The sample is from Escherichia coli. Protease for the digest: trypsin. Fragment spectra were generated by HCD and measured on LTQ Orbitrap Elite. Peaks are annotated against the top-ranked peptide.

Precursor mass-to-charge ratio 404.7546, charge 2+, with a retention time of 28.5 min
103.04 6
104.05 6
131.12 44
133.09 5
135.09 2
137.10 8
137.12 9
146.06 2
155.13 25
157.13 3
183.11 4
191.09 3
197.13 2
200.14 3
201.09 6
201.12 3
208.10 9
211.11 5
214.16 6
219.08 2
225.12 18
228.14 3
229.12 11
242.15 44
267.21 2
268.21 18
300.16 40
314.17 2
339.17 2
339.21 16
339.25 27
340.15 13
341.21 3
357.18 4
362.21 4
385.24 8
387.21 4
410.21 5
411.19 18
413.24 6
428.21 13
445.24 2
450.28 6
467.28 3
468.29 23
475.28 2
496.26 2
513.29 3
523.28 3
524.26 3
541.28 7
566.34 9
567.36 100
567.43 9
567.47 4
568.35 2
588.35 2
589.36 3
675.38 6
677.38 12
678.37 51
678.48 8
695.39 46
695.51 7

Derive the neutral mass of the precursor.
Result 807.495 Da; calc: (m/z − 1.00728) × 2.

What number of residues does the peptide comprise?
A total of 7 residues.

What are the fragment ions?
mz,ion
567.36,y5
242.15,b2
300.16,VEA internal
339.25,y3
155.13,y1
468.29,y4
225.12,b2-NH3
268.21,y2
339.21,y6-H2O(2+)
428.21,QVEA internal
229.12,VE internal
137.12,y1-H2O
450.28,y4-H2O
201.09,EA internal
214.16,a2
413.24,VEAI internal
211.11,VE-H2O internal
357.18,QVE internal
201.12,VE-CO internal
228.14,QV internal
200.14,QV-CO internal
339.17,QVE-H2O internal
314.17,EAI internal

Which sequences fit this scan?
LQVEAIK(+8) - 0.99

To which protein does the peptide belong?
Aspartate carbamoyltransferase regulatory chain (pyrI, P0A7F5), residues 7 to 13.